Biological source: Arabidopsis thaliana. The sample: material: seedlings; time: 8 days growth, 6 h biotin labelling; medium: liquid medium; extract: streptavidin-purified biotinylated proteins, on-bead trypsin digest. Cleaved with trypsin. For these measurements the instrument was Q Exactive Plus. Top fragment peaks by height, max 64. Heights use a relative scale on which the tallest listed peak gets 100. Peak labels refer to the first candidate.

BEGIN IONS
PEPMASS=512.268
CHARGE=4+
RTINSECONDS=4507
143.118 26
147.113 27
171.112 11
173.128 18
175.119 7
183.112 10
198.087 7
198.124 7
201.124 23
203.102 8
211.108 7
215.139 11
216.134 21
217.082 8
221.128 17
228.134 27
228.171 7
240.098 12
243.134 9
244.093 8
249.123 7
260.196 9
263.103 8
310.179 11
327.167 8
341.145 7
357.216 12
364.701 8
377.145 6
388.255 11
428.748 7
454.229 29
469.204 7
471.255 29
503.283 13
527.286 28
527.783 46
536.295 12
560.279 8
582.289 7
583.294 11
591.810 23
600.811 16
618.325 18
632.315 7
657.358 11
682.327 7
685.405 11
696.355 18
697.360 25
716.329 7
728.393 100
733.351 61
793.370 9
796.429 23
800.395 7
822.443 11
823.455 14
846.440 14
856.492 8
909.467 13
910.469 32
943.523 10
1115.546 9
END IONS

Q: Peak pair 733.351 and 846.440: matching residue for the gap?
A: A difference of 113.089 is observed; it matches leucine or isoleucine (L/I), residue mass 113.084.

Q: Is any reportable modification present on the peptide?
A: No, none.

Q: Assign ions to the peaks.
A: 147.113 -> y1; 198.124 -> SK-H2O internal; 215.139 -> LE-CO internal; 216.134 -> SK internal; 228.171 -> b2; 243.134 -> LE internal; 244.093 -> EN internal; 260.196 -> y2; 263.103 -> FD internal; 341.145 -> PQD internal; 357.216 -> b3; 364.701 -> y6²⁺; 377.145 -> NFD internal; 388.255 -> y3; 428.748 -> y7²⁺; 454.229 -> b4-NH3; 469.204 -> PQDQ internal; 471.255 -> b4; 503.283 -> y4; 527.286 -> y9-H2O²⁺; 527.783 -> y9-NH3²⁺; 536.295 -> y9²⁺; 582.289 -> PQDQL internal; 591.810 -> y10-H2O²⁺; 600.811 -> y10²⁺; 618.325 -> b5; 657.358 -> y11²⁺; 716.329 -> b6-NH3; 728.393 -> y6; 733.351 -> b6; 846.440 -> b7; 856.492 -> y7; 943.523 -> y8

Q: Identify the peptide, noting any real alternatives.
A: KVENFDLEQSKPQDQLK (0.99)

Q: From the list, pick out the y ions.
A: y1, y2, y3, y4, y6, y7, y8, y9, y10 and y11.